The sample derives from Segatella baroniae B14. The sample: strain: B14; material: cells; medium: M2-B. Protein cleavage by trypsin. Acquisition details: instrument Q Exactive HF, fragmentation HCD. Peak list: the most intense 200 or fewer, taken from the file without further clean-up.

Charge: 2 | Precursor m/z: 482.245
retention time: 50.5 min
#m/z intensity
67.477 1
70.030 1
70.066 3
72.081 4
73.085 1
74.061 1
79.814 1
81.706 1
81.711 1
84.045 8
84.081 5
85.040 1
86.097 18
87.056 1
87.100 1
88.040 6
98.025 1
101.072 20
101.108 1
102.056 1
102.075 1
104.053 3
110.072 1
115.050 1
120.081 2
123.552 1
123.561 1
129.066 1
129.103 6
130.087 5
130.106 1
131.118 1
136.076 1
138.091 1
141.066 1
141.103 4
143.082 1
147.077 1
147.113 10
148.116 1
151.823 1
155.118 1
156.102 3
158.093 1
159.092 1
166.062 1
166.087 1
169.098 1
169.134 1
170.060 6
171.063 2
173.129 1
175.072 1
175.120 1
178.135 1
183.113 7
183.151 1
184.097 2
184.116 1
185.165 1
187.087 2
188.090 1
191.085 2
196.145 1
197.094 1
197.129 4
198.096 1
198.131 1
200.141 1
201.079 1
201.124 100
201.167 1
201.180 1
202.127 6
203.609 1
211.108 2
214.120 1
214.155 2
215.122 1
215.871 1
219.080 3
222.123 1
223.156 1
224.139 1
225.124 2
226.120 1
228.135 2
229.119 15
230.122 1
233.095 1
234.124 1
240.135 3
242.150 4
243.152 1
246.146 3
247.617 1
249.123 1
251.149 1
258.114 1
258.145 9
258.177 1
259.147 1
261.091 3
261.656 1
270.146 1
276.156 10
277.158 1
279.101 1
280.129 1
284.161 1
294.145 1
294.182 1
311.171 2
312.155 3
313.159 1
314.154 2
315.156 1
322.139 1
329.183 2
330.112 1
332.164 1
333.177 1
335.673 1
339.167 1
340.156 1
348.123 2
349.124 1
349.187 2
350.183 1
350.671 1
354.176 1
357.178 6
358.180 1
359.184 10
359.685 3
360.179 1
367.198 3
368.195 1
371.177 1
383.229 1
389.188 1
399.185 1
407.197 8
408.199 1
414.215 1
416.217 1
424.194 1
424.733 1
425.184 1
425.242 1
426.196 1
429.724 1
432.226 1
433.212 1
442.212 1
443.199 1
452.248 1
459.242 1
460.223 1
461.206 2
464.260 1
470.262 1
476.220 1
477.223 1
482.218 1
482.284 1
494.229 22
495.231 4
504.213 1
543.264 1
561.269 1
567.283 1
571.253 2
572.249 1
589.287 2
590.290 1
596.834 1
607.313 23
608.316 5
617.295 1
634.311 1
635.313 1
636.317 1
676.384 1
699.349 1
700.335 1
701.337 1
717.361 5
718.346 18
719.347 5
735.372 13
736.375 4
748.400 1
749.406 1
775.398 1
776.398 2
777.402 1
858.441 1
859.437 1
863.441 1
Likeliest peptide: DLQLSMEK, probability 0.99
Calculated mass: 962.4743 Da
Intensity explained: 75%
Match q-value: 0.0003
Protein match: Putative lipoprotein (PBR_1381, D8DSX9)
Location: 111-118
Taxon: Segatella baroniae
Precursor neutral mass: 962.475 Da
Order taken from the database: none
Peak identities: a2 201.124; y5 607.313; y4 494.229; imm(Q) 101.072; imm(L/I) 86.097; y6-NH3 718.346; b2 229.119; y6 735.372; y6-H2O++ 359.184; y1 147.113; y2 276.156; y2-H2O 258.145; imm(E-H2O) 84.045; y3 407.197; a2 13C 202.127; y1-H2O 129.103; a1 88.040; b3 357.178; y6-H2O 717.361; y5 13C 608.316; y1-NH3 130.087; imm(K-NH3) 84.081; y6-NH3 13C 719.347; int LQ 242.150; y6 13C 736.375; y4 13C 495.231; y6-H2O++ 13C 359.685; imm(M) 104.053; int ME 261.091; int SM 219.080; int LQ-CO 214.155; int SME 348.123; int LSM-H2O 314.154; int SM-CO 191.085; a3 329.183; b2-H2O 211.108; int LSME 461.206; b3-H2O 339.167; y4-H2O 476.220; y3 13C 408.199; y2 13C 277.158; imm(E) 102.056; imm(L/I) 13C 87.100; b2 13C 230.122; y2-H2O 13C 259.147; int LSM 332.164; b4 470.262; y1 13C 148.116; y4++ 247.617; imm(Q) 13C 102.075; int ME-CO 233.095; int QLSM 460.223; b3 13C 358.180; b4-H2O 452.248; y4-H2O 13C 477.223; imm(K) 101.108; int LQ 13C 243.152; int SME-H2O 330.112; int LSM-H2O 13C 315.156; y7++ 424.733; y3-H2O 389.188; y7-NH3++ 416.217; y1-H2O 13C 130.106; int SME 13C 349.124